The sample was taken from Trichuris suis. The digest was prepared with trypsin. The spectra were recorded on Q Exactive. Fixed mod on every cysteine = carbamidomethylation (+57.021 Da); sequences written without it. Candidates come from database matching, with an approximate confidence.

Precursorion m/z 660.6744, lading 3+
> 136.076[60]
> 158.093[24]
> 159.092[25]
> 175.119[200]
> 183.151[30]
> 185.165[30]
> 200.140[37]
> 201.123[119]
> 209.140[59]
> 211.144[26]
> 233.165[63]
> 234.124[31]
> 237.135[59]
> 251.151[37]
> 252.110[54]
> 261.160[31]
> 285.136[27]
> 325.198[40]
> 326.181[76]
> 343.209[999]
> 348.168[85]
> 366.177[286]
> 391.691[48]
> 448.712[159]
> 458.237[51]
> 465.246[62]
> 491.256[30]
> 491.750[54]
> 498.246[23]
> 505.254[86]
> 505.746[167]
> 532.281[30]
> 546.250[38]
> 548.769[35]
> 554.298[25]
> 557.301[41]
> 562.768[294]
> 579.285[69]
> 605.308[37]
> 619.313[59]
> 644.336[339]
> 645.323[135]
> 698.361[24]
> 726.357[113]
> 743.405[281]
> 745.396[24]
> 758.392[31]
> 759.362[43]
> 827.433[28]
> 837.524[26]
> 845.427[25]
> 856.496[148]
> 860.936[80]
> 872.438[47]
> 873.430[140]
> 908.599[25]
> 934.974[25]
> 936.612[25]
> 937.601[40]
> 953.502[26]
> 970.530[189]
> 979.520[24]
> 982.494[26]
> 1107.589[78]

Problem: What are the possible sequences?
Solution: DLHVNFFHNLVSVDPAR (99%)

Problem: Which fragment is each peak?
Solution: y1-17 at 158.093, y1 at 175.119, a2 at 201.123, int HV-28 at 209.140, int HV at 237.135, int LH at 251.151, int HN at 252.110, int FH at 285.136, y3-18 at 325.198, y3-17 at 326.181, y3 at 343.209, b3-18 at 348.168, b3 at 366.177, y4 at 458.237, b4 at 465.246, int HVNF at 498.246, b8(2+) at 505.746, int NFFH at 546.250, y10(2+) at 554.298, y5 at 557.301, b9(2+) at 562.768, b5 at 579.285, b10(2+) at 619.313, y6 at 644.336, a6 at 698.361, b6 at 726.357, y7 at 743.405, y13(2+) at 758.392, a7 at 845.427, y8 at 856.496, b7 at 873.430, y9-17 at 953.502, y9 at 970.530, y10 at 1107.589